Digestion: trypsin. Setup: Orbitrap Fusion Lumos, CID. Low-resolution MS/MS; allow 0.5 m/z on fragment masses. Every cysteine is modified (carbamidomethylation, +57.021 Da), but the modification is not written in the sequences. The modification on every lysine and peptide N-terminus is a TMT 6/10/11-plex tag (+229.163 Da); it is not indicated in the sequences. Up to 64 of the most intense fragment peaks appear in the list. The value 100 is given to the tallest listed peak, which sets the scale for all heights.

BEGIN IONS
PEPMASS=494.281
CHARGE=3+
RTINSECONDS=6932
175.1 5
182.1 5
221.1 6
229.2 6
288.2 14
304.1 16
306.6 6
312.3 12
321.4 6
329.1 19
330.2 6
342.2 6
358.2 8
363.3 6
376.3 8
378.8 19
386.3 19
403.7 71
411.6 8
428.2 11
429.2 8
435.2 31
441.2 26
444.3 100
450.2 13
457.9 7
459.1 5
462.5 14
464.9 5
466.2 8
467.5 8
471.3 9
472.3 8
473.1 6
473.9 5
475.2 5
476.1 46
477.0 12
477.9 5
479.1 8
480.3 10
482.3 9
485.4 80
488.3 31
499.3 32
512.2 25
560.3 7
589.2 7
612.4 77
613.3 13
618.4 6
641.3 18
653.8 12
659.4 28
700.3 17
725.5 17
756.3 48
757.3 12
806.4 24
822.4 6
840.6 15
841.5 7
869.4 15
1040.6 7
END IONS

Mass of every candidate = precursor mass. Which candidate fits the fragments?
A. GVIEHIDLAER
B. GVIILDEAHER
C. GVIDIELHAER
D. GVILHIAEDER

B - GVIILDEAHER.

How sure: high
Identified fragments:
* 175.1 = y1
* 221.1 = y3^2+
* 304.1 = y2
* 312.3 = y5-H2O^2+
* 321.4 = y5^2+
* 358.2 = a2
* 363.3 = b5^2+
* 378.8 = y6^2+
* 386.3 = b2
* 435.2 = y7^2+
* 441.2 = y3
* 471.3 = a3
* 476.1 = b7-H2O^2+
* 485.4 = b7^2+
* 488.3 = prec-H2O^3+
* 499.3 = b3
* 512.2 = y4
* 612.4 = b4
* 613.3 = b4 13C
* 641.3 = y5
* 653.8 = b10^2+
* 725.5 = b5
* 756.3 = y6
* 757.3 = y6 13C
* 822.4 = b6-H2O
* 840.6 = b6
* 841.5 = b6 13C
* 869.4 = y7
* 1040.6 = b8